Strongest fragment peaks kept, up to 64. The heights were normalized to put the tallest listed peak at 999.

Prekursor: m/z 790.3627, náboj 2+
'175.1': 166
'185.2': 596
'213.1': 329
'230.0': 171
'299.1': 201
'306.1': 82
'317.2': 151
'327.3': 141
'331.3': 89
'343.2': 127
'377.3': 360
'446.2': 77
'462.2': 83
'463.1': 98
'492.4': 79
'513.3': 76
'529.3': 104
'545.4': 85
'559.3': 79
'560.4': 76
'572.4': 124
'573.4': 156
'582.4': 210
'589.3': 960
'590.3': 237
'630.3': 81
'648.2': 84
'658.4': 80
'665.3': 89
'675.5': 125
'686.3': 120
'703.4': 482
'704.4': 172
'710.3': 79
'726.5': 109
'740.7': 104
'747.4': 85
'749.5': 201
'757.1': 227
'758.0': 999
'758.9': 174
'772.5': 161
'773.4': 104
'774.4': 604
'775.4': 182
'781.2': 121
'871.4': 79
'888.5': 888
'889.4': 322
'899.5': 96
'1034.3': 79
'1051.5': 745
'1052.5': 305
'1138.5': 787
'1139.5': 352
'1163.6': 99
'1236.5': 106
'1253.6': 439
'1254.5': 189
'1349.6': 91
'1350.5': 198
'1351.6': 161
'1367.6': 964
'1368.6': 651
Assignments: y1+ 175.1, y2+ 306.1, y3+ 377.3, y4+ 492.4, y5+ 589.3, y6+ 703.4, y7+ 774.4, y8+ 888.5, y9+ 1051.5, y10+ 1138.5, y11+ 1253.6, y12+ 1367.6, b2+ 213.1, b3+ 327.3, b5+ 529.3, y5-NH3+ 572.4, y6-NH3+ 686.3, y8-NH3+ 871.4, y11-NH3+ 1236.5, y12-H2O+ 1349.6, y12-NH3+ 1350.5, a2+ 185.2, a3+ 299.1, y5+ iso1 590.3, y6+ iso1 704.4, y7+ iso1 775.4, y8+ iso1 889.4, y9+ iso1 1052.5, y10+ iso1 1139.5, y11+ iso1 1254.5, y12-NH3+ iso1 1351.6, y12+ iso1 1368.6
Suggested sequence: VINDSYNANPDAMR - very strong
Chemical formula: C65H102N20O24S; Theoretical neutral mass: 1578.7097 Da; Precursor error: +0.8 ppm; Share of listed intensity explained: 71%; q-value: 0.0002

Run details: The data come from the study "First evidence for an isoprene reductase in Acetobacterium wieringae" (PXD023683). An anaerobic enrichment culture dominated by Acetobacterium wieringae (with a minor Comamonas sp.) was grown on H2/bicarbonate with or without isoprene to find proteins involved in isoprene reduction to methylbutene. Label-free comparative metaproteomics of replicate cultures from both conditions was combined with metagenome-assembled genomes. Sample details: organism: enrichment culture (Acetobacterium wieringae and Comamonas sp.); material: cells; medium: H2/bicarbonate minimal medium; treatment: no isoprene; time: 10 days. The enzyme used for digestion was trypsin. How were the spectra acquired? On Orbitrap Fusion Lumos, using HCD. MS2 resolution: low (0.5 m/z tolerance).